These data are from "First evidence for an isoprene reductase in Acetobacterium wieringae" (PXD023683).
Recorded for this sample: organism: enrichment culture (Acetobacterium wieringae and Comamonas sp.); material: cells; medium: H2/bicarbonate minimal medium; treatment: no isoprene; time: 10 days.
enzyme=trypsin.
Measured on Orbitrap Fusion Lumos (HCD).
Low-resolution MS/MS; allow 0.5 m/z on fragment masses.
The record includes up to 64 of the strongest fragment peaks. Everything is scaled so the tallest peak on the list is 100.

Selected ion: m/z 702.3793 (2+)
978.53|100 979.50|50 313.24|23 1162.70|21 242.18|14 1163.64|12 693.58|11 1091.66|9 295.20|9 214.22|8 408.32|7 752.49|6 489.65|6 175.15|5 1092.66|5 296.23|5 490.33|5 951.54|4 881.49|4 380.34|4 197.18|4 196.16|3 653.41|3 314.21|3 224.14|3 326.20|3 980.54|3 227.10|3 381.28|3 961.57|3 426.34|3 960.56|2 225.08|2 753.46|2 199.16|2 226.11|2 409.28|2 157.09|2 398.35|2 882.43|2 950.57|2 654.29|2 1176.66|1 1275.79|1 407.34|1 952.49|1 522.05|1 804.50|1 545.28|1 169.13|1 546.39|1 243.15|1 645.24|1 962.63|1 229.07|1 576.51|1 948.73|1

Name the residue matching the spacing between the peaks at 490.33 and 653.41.
A difference of 163.08 is observed; it matches tyrosine (Y), residue mass 163.06.

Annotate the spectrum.
- 978.53: y8
- 979.50: y8 iso1
- 313.24: b3
- 1162.70: y10
- 242.18: b2
- 1163.64: y10 iso1
- 693.58: precursor-18^2+
- 1091.66: y9
- 295.20: b3-18
- 214.22: a2
- 408.32: b4-18
- 752.49: y6
- 175.15: y1
- 1092.66: y9 iso1
- 490.33: y4
- 881.49: y7
- 653.41: y5
- 224.14: b2-18
- 961.57: y8-17
- 426.34: b4
- 960.56: y8-18
- 753.46: y6 iso1
- 882.43: y7 iso1
- 654.29: y5 iso1
- 962.63: y8-17 iso1

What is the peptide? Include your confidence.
{"QLAIPEVYSLDR": 0.99}

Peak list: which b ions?
b2, b3 and b4.

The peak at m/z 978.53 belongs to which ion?
The ion y8 accounts for m/z 978.53: the last 8 residues (PEVYSLDR), charge 1+.